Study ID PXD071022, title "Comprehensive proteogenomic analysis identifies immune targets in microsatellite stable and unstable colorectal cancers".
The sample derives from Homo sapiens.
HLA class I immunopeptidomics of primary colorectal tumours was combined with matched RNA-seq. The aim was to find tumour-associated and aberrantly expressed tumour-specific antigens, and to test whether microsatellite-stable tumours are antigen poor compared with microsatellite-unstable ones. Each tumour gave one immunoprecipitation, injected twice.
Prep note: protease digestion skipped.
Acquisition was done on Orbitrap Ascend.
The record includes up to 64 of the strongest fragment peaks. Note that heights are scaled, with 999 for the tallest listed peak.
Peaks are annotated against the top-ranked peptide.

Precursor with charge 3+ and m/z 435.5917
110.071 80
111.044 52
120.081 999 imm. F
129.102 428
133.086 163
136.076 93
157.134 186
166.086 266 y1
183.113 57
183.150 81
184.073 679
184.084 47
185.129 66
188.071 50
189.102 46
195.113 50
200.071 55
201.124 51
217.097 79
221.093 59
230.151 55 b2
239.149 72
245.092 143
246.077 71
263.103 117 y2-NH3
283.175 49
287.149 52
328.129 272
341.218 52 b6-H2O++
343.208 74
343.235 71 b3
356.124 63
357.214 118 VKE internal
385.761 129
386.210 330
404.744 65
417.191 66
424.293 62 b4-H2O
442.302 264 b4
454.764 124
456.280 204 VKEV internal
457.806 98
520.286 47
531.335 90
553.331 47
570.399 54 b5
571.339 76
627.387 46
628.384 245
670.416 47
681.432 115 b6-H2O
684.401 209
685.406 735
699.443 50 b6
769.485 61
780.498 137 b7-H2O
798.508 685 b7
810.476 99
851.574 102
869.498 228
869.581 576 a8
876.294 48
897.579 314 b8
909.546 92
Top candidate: KTLVKEVVQNF
Estimated confidence: very strong, 99%
Calculated monoisotopic mass: 1303.7500 Da
Precursor error: +2.5 ppm
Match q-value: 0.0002
Precursor neutral mass: 1303.753 Da
Order taken from the database: K1-T2, Q9-N10